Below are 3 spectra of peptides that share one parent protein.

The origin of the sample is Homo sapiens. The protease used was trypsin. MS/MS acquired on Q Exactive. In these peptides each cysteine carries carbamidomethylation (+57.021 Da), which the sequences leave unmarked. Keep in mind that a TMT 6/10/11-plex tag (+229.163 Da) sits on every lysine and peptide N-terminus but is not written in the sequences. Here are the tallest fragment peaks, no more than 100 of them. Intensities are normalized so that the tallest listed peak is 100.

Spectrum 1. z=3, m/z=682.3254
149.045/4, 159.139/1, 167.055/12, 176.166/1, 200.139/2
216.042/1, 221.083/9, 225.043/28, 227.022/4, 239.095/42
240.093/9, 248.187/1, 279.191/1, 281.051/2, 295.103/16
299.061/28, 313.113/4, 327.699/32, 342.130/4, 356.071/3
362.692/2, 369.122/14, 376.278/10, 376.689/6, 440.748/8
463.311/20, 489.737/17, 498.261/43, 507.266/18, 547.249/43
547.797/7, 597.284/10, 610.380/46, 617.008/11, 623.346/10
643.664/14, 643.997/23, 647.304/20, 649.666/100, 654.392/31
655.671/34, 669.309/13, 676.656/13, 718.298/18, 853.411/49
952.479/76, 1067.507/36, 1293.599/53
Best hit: ARQS[+79.9663]PEDVY[+79.9663]FSK
Assignment confidence: 99%
What each peak is: [(216.042, "immonium Y(ph)"), (327.699, "b4-H3PO4²⁺"), (342.130, "int PED"), (376.278, "y1"), (376.689, "b4²⁺"), (440.748, "b6-H3PO4²⁺"), (463.311, "y2"), (489.737, "b6²⁺"), (498.261, "b7-H3PO4²⁺"), (547.249, "b7²⁺"), (547.797, "b8-H3PO4²⁺"), (610.380, "y3"), (647.304, "y8²⁺"), (649.666, "prec-H3PO4³⁺"), (654.392, "b4-H3PO4"), (669.309, "b9-H3PO4²⁺"), (676.656, "prec-NH3³⁺"), (718.298, "b9²⁺"), (853.411, "y4"), (952.479, "y5"), (1067.507, "y6"), (1293.599, "y8")]

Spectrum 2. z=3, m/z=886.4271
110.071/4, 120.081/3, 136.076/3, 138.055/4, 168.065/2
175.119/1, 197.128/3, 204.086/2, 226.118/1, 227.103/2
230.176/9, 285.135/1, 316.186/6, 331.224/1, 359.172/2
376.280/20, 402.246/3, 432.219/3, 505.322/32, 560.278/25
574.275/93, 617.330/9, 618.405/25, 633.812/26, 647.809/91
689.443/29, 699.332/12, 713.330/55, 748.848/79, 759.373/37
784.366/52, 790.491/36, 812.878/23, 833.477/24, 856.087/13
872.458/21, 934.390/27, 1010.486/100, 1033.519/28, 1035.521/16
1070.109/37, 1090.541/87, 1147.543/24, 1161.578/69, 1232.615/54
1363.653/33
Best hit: MQQYTEHFMAAGY[+79.9663]TAIEK
Assignment confidence: 99%
What each peak is: [(110.071, "immonium H"), (120.081, "immonium F"), (136.076, "immonium Y"), (285.135, "int HF"), (376.280, "y1"), (505.322, "y2"), (574.275, "b7²⁺"), (617.330, "b3"), (618.405, "y3"), (647.809, "b8²⁺"), (689.443, "y4"), (713.330, "b9²⁺"), (748.848, "b10²⁺"), (784.366, "b11²⁺"), (790.491, "y5"), (812.878, "b12²⁺"), (934.390, "b13²⁺"), (1010.486, "b6"), (1033.519, "y6"), (1090.541, "y7"), (1147.543, "b7"), (1161.578, "y8"), (1232.615, "y9"), (1363.653, "y10")]

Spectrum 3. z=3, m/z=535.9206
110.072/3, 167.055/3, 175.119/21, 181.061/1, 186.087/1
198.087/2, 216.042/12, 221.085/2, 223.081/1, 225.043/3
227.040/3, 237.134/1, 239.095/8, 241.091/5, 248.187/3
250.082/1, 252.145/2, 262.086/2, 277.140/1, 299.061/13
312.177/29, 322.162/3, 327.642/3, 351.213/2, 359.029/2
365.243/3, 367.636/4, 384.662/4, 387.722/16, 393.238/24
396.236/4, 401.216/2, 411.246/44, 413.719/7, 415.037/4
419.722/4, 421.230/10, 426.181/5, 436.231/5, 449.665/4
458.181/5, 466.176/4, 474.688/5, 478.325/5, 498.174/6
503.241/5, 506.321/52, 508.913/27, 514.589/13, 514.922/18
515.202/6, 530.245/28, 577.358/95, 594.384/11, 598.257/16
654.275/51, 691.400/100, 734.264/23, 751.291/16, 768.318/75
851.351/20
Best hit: YLANM[+15.9949]NY[+79.9663]VHR
Assignment confidence: 99%
What each peak is: [(110.072, "immonium H"), (175.119, "y1"), (186.087, "int AN"), (216.042, "immonium Y(ph)"), (237.134, "int VH"), (262.086, "int NM[+15.9949]"), (312.177, "y2"), (327.642, "y4²⁺"), (365.243, "a1"), (384.662, "y5²⁺"), (393.238, "b1"), (411.246, "y3"), (426.181, "y6-CH4SO²⁺"), (449.665, "y6-NH3²⁺"), (458.181, "y6²⁺"), (478.325, "a2"), (506.321, "b2"), (514.589, "prec-CH4SO³⁺"), (514.922, "prec-CH4SO³⁺ iso1"), (515.202, "y7²⁺"), (530.245, "prec-NH3³⁺"), (577.358, "b3"), (654.275, "y4"), (691.400, "b4"), (751.291, "y5-NH3"), (768.318, "y5"), (851.351, "y6-CH4SO")]

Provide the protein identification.
Ephrin type-A receptor 2 (EPHA2, P29317).

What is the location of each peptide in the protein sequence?
ARQSPEDVYFSK (567-578), YLANMNYVHR (729-738), MQQYTEHFMAAGYTAIEK (918-935).

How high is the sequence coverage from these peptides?
covered=40; length=976 residues; coverage=4%